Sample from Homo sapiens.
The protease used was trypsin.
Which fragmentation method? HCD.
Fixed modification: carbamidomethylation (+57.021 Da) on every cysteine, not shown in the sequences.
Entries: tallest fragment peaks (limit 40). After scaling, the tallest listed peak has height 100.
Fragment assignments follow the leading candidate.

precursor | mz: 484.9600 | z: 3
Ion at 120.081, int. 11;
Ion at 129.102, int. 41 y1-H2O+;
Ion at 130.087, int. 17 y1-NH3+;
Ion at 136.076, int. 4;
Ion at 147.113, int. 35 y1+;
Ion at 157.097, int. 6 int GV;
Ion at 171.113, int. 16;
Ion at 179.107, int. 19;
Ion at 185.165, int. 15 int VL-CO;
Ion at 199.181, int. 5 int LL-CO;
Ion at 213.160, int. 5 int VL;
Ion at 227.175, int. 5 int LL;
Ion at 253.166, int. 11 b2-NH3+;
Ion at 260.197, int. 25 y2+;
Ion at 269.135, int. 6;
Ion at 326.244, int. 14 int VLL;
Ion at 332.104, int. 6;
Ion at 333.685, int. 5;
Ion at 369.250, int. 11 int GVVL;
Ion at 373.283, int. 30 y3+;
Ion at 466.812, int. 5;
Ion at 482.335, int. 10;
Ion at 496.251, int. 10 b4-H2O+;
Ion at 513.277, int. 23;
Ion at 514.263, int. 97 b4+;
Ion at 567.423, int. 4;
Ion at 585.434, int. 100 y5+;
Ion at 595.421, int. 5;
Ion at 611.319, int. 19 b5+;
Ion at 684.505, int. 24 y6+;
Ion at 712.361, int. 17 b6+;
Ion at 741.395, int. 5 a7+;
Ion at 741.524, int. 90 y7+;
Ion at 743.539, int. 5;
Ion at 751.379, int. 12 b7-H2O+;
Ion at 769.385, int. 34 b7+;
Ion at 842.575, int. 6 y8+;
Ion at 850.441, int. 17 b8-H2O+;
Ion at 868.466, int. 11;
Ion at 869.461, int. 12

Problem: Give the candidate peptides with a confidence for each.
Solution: LREN[Deamidated]PTGVVLLLK
Certainty: probable, 90%

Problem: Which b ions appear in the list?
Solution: b4, b5, b6 and b7.